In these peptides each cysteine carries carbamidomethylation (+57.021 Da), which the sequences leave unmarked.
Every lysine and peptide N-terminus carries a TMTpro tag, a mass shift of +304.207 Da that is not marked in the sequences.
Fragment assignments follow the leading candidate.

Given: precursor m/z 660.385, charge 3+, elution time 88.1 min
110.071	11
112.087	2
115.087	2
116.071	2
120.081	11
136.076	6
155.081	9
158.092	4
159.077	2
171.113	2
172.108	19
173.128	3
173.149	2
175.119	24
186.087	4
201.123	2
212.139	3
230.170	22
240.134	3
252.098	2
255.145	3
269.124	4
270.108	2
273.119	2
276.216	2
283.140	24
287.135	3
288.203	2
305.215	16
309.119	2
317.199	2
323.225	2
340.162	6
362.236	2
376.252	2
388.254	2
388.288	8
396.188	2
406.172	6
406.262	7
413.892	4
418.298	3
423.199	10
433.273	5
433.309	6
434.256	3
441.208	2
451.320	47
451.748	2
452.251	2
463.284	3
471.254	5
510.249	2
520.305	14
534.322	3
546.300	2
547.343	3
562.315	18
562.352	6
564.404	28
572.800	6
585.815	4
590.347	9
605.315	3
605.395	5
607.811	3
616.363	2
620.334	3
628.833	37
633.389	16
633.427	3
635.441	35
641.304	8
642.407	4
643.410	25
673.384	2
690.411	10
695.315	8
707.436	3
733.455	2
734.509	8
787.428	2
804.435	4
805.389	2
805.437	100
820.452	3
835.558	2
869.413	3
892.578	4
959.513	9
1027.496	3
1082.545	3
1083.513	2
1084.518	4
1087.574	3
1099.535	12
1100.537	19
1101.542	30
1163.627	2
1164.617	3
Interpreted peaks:
  269.124 QGT-H2O internal
  270.108 GDP internal
  283.140 PGQ internal
  287.135 QGT internal
  305.215 cleaved tag
  340.162 PGQG internal
  406.262 b1
  433.309 y1-H2O
  441.208 PGQGT internal
  451.320 y1
  463.284 b2
  520.305 b3
  564.404 y2
  605.395 a4
  633.389 b4
  635.441 y3
  690.411 b5
  734.509 y4
  787.428 b6-H2O
  805.437 b6
  835.558 y5
  892.578 y6
  959.513 b8
  1087.574 b9
Best candidate: TGGLGDPGQGTVALK
Posterior probability: 99%
Close rivals: none found
Chemical formula: C74[13C]14H149N19[15N]4O27
Calculated mass: 1978.1344 Da
Intensity explained: 44%
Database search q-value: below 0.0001
From protein: Unconventional myosin-XVIIIb (MYO18B, Q8IUG5)
Position in protein: 218-232
Species: Homo sapiens
Order taken from the database: P7-G8

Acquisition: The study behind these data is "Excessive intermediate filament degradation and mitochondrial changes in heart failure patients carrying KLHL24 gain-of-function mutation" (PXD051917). Source species: Homo sapiens. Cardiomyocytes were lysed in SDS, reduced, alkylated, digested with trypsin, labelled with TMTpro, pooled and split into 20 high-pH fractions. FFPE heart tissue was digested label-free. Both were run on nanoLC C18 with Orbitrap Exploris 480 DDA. The sample was digested using trypsin. Instrument: Orbitrap Exploris 480, HCD.